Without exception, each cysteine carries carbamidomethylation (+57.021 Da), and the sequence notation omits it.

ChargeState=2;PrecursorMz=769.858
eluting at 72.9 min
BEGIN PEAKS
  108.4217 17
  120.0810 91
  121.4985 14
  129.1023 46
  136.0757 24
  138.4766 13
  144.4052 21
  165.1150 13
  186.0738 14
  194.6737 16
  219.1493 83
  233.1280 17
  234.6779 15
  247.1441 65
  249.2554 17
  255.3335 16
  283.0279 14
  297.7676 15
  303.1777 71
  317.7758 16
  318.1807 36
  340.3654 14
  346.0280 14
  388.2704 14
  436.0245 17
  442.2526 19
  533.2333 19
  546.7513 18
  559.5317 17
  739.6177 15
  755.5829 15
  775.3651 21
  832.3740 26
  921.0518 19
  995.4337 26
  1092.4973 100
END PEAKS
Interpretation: FVAEPYGLEDDQR
Match confidence: very strong, 99%
Modifications: none | Formula: C68H99N17O24 | Monoisotopic mass: 1537.7049 Da | Cleavages seen: 8 of 12 | Source protein: Catenin delta 1 (CTNND1, A0A671YTA6) | Residues: 208-220 | Organism: Sparus aurata | Precursor neutral mass: 1537.701 Da | Order taken from the database: F1-V2, L8-E9, Q12-R13
Identified fragments: 120.0810: imm(F) | 136.0757: imm(Y) | 219.1493: a2 | 247.1441: b2 | 303.1777: y2 | 318.1807: b3 | 533.2333: y4 | 546.7513: y9^2 | 775.3651: y6 | 832.3740: y7 | 995.4337: y8 | 1092.4973: y9

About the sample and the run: Sample origin: Sparus aurata. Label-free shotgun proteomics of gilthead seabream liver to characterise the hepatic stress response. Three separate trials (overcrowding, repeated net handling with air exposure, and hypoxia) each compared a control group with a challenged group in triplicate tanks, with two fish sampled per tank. The sample: material: liver; trial: overcrowding; time: 54 days. Digestion enzyme: trypsin. For these measurements the instrument was Q Exactive.